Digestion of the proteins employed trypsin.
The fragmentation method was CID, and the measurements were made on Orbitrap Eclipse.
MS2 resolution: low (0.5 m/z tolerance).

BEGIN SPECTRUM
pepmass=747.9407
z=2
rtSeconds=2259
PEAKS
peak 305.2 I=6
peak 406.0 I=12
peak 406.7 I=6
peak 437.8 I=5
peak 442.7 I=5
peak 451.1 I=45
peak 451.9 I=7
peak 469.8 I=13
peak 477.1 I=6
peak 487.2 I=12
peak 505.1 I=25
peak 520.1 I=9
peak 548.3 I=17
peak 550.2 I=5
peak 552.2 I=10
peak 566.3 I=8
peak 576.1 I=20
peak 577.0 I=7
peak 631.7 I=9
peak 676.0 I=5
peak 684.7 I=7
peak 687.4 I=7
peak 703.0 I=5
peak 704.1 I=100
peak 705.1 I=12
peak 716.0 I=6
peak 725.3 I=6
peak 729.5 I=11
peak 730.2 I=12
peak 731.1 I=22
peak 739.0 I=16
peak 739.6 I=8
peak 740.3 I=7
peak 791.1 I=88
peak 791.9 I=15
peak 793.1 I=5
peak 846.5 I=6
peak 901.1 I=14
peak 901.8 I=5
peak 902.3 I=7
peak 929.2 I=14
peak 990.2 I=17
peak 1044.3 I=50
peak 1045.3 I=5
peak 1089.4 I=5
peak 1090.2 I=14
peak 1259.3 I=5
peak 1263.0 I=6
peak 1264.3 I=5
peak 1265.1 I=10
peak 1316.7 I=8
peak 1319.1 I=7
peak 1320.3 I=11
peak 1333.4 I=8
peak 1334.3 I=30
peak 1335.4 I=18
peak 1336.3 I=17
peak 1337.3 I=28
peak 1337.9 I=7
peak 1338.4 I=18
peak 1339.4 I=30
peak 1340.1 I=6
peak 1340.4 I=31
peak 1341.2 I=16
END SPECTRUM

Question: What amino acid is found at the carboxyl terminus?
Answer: Lysine (K).

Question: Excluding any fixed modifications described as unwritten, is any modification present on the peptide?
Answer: Yes, modified as follows: a TMTpro tag on the N-terminus and a TMTpro tag on K8.

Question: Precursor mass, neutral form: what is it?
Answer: A neutral mass of 1493.867 Da follows from (m/z − 1.00728) × 2.

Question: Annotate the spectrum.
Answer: 451.1 = y1 +K(+304.21), 791.1 = y4 +PQD, 990.2 = y6 +AQ, 1089.4 = y7 +V, 406.0 = b1 +(+304.21)-T, 505.1 = b2 +V, 576.1 = b3 +A, 704.1 = b4 +Q, 929.2 = b6 +PQ, 1044.3 = b7 +D, 902.3 = y5-NH3, 487.2 = b2-H2O, 477.1 = a2, 548.3 = a3, 739.0 = precursor-H2O²⁺, 451.9 = y1 isotope, 577.0 = b3 isotope, 705.1 = b4 isotope, 1045.3 = b7 isotope

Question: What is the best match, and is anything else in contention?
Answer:
1) (+304.21)-TVAQPQDK(+304.21) (near certain)

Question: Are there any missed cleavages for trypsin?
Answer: There are none.

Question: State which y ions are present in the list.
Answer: y1, y4, y6 and y7.

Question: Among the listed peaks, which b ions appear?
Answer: b1, b2, b3, b4, b6 and b7.

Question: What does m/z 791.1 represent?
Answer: At m/z 791.1: y4, corresponding to the last 4 residues (PQDK), charge 1+.